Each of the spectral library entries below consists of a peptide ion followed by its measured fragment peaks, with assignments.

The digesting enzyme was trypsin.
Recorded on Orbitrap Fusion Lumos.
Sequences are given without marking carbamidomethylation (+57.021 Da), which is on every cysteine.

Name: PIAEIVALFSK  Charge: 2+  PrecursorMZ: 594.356
110.070 [5.2]
120.080 [13.9] "imm(F)"
129.102 [9.2] "y1-H2O"
130.086 [4.3] "y1-NH3"
136.076 [7.7]
147.112 [8.6] "y1"
153.102 [4.0]
157.133 [3.4] "int(IA-CO)"
175.119 [8.0]
183.149 [100.0] "a2"
185.129 [4.6] "int(IA)"
201.105 [13.4]
201.124 [4.1]
211.144 [38.0] "b2"
219.133 [4.2]
229.100 [19.1]
234.145 [12.2] "y2"
235.107 [8.2] "int(FS)"
243.134 [3.0] "int(EI)"
282.181 [12.6] "b3"
284.197 [7.0] "int(IVA)"
285.009 [3.3]
294.181 [4.0]
301.114 [7.0]
314.171 [11.0] "int(IAE)"
317.175 [5.4]
342.204 [3.1] "int(EIV)"
355.070 [6.5]
366.201 [4.2]
376.170 [7.0]
381.213 [18.2] "y3"
385.205 [3.2]
411.223 [16.9] "b4"
413.240 [11.8] "int(AEIV)"
429.272 [3.3]
451.230 [3.6]
463.202 [4.5]
479.260 [3.5]
484.278 [22.8]
494.297 [15.2] "y4"
498.292 [3.8]
524.312 [4.0] "b5"
538.282 [9.2]
550.296 [7.8]
565.334 [21.5] "y5"
576.281 [3.7]
577.265 [3.8]
597.358 [12.0]
623.378 [3.9] "b6"
664.404 [20.6] "y6"
679.341 [15.8]
694.414 [3.9] "b7"
711.130 [12.1]
744.427 [3.6]
773.457 [3.0]
777.485 [14.0] "y7"
778.477 [3.3]
865.419 [48.5]
906.528 [18.8] "y8"
959.550 [3.1] "y9-H2O"
977.566 [57.1] "y9"
978.531 [41.7]
1075.552 [11.4]
1090.648 [21.8] "y10"
Estimated probability: 0.99

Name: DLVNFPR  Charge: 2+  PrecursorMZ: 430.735
91.056 [1.1]
112.087 [1.4] "imm(R-NH3)"
115.087 [1.0]
120.081 [4.7] "imm(F)"
129.102 [1.4]
138.091 [1.1]
140.082 [1.6]
141.103 [4.2]
147.113 [1.2]
156.102 [3.4]
157.133 [1.1]
167.055 [1.3]
175.119 [9.4] "y1"
176.034 [1.6]
183.113 [7.4]
184.097 [2.0]
185.165 [2.6]
197.092 [1.1]
201.124 [100.0] "a2"
212.140 [2.5]
214.119 [6.5] "int(VN)"
229.119 [27.3] "b2"
230.150 [1.4]
233.165 [1.8]
234.124 [3.7] "int(NF-CO)"
255.145 [29.7] "y2-NH3"
262.119 [1.7] "int(NF)"
272.172 [15.8] "y2"
282.182 [1.4]
328.187 [1.3] "b3"
359.028 [1.8]
361.187 [1.2] "int(VNF)"
402.215 [6.9] "y3-NH3"
419.240 [17.7] "y3"
499.232 [1.3]
516.256 [15.5] "y4-NH3"
533.283 [78.2] "y4"
544.253 [3.4]
600.383 [2.9]
601.399 [2.5]
615.321 [4.3] "y5-NH3"
632.349 [89.2] "y5"
643.323 [3.0]
719.051 [4.1]
721.046 [8.6]
755.419 [3.4]
756.412 [2.7]
Estimated probability: 0.99

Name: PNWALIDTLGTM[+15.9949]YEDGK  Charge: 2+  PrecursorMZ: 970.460
181.097 [16.4]
184.107 [6.3] "a2"
185.165 [57.0]
204.135 [7.9] "y2"
212.103 [43.5] "b2"
213.160 [62.4]
228.133 [6.2]
240.134 [7.7]
254.150 [13.5]
310.176 [16.1]
326.245 [7.1]
353.218 [15.9]
365.217 [9.7]
371.156 [17.7]
371.226 [7.8]
395.263 [7.4]
398.182 [28.0] "b3"
399.240 [6.7]
411.223 [7.2]
424.190 [7.2]
442.195 [9.6]
452.191 [14.6] "b4-NH3"
469.220 [26.3] "b4"
490.268 [11.6]
508.277 [100.0]
526.303 [7.1]
554.308 [6.0] "a5"
565.278 [7.8] "b5-NH3"
582.304 [14.2] "b5"
611.267 [7.9] "y5"
622.281 [12.9]
623.300 [13.6]
694.305 [8.6] "y6-CH4SO"
769.360 [9.4]
786.369 [13.1]
840.425 [28.7]
852.376 [18.7] "y8-CH4SO"
857.408 [16.5]
868.420 [29.3]
916.368 [15.5] "y8"
939.458 [6.1]
947.447 [7.0]
965.462 [6.3] "y9-CH4SO"
972.419 [10.5]
1024.519 [12.7]
1029.464 [6.1] "y9"
1066.507 [9.6] "y10-CH4SO"
1181.518 [9.7]
1182.533 [12.8]
1183.555 [6.8]
1199.558 [12.0]
1246.526 [13.0]
1295.603 [10.4]
1355.645 [14.7]
1357.730 [7.0]
1359.612 [6.4]
1373.668 [10.2]
1374.701 [9.1]
1408.704 [9.6]
1454.721 [47.6]
1700.870 [8.2]
1879.936 [7.5]
1880.932 [19.2]
2322.141 [12.4]
Estimated probability: 0.99